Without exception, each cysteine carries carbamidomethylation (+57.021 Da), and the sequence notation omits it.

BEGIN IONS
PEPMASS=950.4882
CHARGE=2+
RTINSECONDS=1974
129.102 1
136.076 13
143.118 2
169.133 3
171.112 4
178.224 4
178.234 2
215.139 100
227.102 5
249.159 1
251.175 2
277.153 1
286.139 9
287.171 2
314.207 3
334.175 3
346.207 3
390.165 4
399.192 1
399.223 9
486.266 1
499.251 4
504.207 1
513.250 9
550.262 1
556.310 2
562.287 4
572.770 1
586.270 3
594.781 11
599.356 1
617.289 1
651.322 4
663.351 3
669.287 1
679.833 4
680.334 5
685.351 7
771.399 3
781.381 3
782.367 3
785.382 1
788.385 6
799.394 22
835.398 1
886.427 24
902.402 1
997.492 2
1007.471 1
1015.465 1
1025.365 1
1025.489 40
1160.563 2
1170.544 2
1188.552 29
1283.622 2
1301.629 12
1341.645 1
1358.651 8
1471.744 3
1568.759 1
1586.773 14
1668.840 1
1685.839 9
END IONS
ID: KGTPTAENPEYLGLDVPV (confidence 99%)
Mods: none
Chemical formula: C85H134N20O29
Theoretical neutral mass: 1898.9626 Da
Cleavages seen: 11 of 17
From protein: Receptor tyrosine-protein kinase erbB-2 (ERBB2, P04626)
Position in protein: 1238-1255
Taxon: Homo sapiens
Measured neutral mass: 1898.962 Da
Termini: one end was not made by the enzyme
Fragment ions: 215.139 is y2, 314.207 is y3, 287.171 is b3, 556.310 is b6, 685.351 is b7, 799.394 is b8, 1025.489 is b10, 513.250 is b10++, 1188.552 is b11, 594.781 is b11++, 1301.629 is b12, 651.322 is b12++, 1358.651 is b13, 679.833 is b13++, 1471.744 is b14, 1586.773 is b15, 1685.839 is b16, 781.381 is b8-H2O, 782.367 is b8-NH3, 1007.471 is b10-H2O, 1170.544 is b11-H2O, 586.270 is b11-NH3++, 1283.622 is b12-H2O, 1568.759 is b15-H2O, 785.382 is b15-NH3++, 771.399 is a8, 997.492 is a10, 1160.563 is a11, 143.118 is internal-LG-CO, 171.112 is internal-LG, 227.102 is internal-PE, 249.159 is internal-YL-CO, 277.153 is internal-YL, 286.139 is internal-GLD, 334.175 is internal-YLG, 390.165 is internal-PEY, 399.223 is internal-LGLD, 504.207 is internal-NPEY, 136.076 is imm. Y, 680.334 is b13++ iso1

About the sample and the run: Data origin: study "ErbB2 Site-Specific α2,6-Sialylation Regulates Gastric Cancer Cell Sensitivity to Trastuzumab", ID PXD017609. The biological source of the sample is Homo sapiens. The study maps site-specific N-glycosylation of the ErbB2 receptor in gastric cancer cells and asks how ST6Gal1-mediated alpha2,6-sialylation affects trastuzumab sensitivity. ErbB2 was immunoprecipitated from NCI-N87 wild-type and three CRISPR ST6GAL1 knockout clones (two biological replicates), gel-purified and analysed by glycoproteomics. Experimental condition: material: ErbB2 immunoprecipitate, gel band. Protein cleavage by trypsin. Setup: Orbitrap Fusion, HCD.